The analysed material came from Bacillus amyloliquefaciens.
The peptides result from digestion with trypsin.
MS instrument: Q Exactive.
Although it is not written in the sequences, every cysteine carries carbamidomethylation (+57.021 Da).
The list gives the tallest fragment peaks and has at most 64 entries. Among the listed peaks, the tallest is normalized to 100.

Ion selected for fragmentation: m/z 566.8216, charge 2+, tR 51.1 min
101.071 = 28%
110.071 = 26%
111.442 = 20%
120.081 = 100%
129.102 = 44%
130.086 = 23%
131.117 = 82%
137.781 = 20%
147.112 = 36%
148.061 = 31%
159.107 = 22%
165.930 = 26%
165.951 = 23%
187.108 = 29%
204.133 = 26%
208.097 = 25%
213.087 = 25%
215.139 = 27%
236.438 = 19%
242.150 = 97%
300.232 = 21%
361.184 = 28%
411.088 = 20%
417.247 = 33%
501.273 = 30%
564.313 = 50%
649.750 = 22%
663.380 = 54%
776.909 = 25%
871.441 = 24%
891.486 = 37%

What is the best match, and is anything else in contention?
1) IQEVVFNVGK | 99%

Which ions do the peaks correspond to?
| m/z | ion |
|---|---|
| 101.071 | Imm-Q |
| 120.081 | Imm-F |
| 129.102 | y1-H2O |
| 130.086 | y1-NH3 |
| 147.112 | y1 |
| 187.108 | y2-NH3 |
| 204.133 | y2 |
| 242.150 | b2 |
| 361.184 | VFN internal |
| 417.247 | y4 |
| 501.273 | y9-H2O++ |
| 564.313 | y5 |
| 663.380 | y6 |
| 891.486 | y8 |

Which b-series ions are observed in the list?
b2.

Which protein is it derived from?
ATP synthase gamma chain (atpG, A0A0D7XMK1), residues 49 to 58.